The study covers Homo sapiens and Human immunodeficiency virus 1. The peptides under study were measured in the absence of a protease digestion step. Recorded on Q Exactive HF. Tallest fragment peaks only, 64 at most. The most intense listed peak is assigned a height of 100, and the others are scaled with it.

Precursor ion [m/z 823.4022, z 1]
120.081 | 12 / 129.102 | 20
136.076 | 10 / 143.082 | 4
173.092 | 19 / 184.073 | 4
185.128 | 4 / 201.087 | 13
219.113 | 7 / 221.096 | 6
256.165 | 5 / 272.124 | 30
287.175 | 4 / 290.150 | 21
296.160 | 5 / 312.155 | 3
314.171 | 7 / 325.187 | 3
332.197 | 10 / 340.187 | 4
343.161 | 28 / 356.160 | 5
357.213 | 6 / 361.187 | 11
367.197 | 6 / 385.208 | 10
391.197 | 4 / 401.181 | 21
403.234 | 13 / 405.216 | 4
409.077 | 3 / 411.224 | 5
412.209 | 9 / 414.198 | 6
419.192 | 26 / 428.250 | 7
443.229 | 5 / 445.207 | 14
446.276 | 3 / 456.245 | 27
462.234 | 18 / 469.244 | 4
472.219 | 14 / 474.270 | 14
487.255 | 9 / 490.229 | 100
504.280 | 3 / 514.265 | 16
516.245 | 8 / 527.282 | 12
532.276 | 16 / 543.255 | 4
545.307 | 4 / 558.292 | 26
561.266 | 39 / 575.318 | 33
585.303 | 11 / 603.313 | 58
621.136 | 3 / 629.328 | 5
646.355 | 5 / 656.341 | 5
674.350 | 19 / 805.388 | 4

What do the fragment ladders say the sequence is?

From precursor m/z 823.4022 and charge 1+, the neutral mass comes to 822.395 Da.

In the b series, reading runs from the N-terminus and begins at a proton (1.007):
b2 219.113: +218.106 = a gap (could be A + F, in either order)
b3 290.150: +71.037 = A
b4 419.192: +129.042 = E
b5 490.229: +71.037 = A
b6 603.313: +113.084 = L/I
b7 674.350: +71.037 = A
Subtracting water and the last b ion from MH+: 131.04 = M

Reading, N- to C-terminus: {218.106}AEALAM (unresolved stretches are given as masses). Any L could be I.

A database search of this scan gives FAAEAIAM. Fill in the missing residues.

The gap of 218.106 is FA, calculated 218.106.
Its calculated mass is 822.395 Da, and the precursor gives 822.395.

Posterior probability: 98%
Ions assigned:
mz,ion
221.10,y2 +AM
405.22,y4 +AI
219.11,b2 +FA
290.15,b3 +A
419.19,b4 +E
490.23,b5 +A
603.31,b6 +I
674.35,b7 +A
516.25,y5-18
401.18,b4-18
472.22,b5-18
585.30,b6-18
656.34,b7-18
391.20,a4
462.23,a5
575.32,a6
646.36,a7
805.39,parent-18
256.17,int. AIA
272.12,int. AAE
296.16,int. EAI-18
314.17,int. EAI
343.16,int. AAEA
385.21,int. AEAI
120.08,imm(F)